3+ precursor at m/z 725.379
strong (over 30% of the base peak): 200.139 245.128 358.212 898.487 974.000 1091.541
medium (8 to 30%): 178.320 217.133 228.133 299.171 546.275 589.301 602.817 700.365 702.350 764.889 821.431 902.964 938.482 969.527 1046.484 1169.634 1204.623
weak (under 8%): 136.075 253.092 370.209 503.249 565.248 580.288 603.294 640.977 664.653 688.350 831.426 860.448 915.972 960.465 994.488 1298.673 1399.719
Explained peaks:
688.350	y5
898.487	y7 +PL
969.527	y8 +A
1169.634	y10 +SL
1298.673	y11 +E
1399.719	y12 +T
700.365	y12 2+
764.889	y13 2+ +E
821.431	y14 2+ +L
902.964	y15 2+ +Y
938.482	y16 2+ +A
974.000	y17 2+ +A
228.133	b2 +NL
299.171	b3 +A
370.209	b4 +A
200.139	a2
136.075	Imm-Y
Shortlist:
* NLAAYLETESLAPLHVYNR: tentative
* NLAAYLETESLAPLYVHNR: tentative
Neutral mass: 2173.115 Da

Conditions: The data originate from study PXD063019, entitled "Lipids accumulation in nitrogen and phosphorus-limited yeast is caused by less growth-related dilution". Species listed for the study: Yarrowia lipolytica and Rhodotorula toruloides. Conditions of this sample: strain: IFO0880; material: cells; method: label-free data-dependent acquisition, Orbitrap Fusion Lumos. Protein digestion was performed with trypsin. Fragmentation: HCD.